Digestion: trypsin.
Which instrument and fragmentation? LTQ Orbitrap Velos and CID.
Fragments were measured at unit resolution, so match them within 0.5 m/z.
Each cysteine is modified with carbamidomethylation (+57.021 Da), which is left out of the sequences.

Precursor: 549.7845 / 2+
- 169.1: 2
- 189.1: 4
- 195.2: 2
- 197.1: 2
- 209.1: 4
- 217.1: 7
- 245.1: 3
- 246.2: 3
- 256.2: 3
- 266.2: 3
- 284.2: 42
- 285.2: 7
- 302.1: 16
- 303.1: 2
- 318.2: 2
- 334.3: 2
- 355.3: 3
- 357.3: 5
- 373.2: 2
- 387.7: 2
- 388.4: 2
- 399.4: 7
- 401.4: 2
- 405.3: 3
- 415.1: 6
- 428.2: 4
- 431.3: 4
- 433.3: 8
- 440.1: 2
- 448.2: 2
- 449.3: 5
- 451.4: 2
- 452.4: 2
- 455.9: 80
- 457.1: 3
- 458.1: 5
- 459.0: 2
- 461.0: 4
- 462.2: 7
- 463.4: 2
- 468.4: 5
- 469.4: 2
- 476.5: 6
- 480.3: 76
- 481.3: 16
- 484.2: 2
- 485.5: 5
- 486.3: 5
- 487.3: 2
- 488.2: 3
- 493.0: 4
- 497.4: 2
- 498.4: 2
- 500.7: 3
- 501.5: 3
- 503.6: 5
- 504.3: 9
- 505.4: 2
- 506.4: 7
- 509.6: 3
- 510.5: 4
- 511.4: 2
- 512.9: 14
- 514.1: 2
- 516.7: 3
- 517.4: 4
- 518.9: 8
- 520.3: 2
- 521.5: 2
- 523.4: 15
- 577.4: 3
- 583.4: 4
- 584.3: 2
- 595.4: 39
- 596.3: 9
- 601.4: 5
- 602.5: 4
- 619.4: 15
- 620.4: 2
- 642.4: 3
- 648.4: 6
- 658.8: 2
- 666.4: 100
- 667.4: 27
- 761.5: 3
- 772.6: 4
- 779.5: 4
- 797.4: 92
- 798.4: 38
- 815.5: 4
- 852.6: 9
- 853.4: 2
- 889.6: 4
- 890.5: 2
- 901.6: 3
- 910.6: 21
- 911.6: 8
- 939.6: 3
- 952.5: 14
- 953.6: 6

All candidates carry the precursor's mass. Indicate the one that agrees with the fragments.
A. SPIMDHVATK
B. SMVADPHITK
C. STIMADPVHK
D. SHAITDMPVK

STIMADPVHK, option C.

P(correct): 99%
Fragment annotation: 666.4 (y6) | 797.4 (y7) | 455.9 (y8 2+) | 480.3 (y4) | 284.2 (y2) | 595.4 (y5) | 798.4 (y7 M+1) | 667.4 (y6 M+1) | 910.6 (y8) | 481.3 (y4 M+1) | 302.1 (b3) | 619.4 (b6) | 952.5 (b9) | 596.3 (y5 M+1) | 504.3 (b5) | 433.3 (b4) | 911.6 (y8 M+1) | 953.6 (b9 M+1) | 648.4 (y6-H2O) | 601.4 (b6-H2O) | 815.5 (b8) | 189.1 (b2) | 779.5 (y7-H2O) | 405.3 (a4) | 266.2 (y2-H2O) | 577.4 (y5-H2O) | 620.4 (b6 M+1) | 505.4 (b5 M+1)